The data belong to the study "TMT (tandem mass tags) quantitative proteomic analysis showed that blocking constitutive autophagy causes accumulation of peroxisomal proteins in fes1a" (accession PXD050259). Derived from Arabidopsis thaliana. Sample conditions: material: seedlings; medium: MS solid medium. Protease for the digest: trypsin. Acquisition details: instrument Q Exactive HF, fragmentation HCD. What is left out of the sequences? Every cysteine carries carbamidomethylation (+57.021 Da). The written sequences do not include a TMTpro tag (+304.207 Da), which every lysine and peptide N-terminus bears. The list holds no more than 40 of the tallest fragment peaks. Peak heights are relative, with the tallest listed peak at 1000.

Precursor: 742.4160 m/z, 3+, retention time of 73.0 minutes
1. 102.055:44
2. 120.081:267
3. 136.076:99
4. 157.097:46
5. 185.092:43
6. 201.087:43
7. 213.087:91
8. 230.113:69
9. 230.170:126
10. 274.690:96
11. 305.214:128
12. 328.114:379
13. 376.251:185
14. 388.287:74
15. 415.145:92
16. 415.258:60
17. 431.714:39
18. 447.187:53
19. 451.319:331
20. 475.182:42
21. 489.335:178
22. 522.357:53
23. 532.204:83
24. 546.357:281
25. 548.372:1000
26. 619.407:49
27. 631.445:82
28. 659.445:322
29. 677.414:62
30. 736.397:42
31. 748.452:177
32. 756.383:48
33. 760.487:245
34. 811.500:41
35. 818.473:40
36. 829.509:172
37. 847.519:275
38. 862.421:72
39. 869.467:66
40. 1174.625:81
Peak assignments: y1 at 451.319 | y2 at 548.372 | y2++ at 274.690 | y3 at 677.414 | y4 at 748.452 | b1 at 376.251 | b2 at 489.335 | b3 at 546.357 | b4 at 659.445 | b5 at 760.487 | b6 at 847.519 | b9 at 1174.625 | y5-H2O++ at 415.258 | b6-H2O at 829.509 | a4 at 631.445 | GV internal at 157.097 | SP internal at 185.092 | AE internal at 201.087 | PD internal at 213.087 | PDD internal at 328.114 | SPDD internal at 415.145 | PDDF internal at 475.182 | PDDFG internal at 532.204 | immonium E at 102.055 | immonium F at 120.081 | intact tag at 305.214
Rank 1: AIGITSPDDFGVAEPK (confident, 98%)
Modified residues: only the fixed ones; Monoisotopic mass: 2224.2236 Da; Precursor mass error: +1.1 ppm; Intensity explained: 85%; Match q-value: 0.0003; Residues whose order the peaks leave open: P7-D9, F10-V12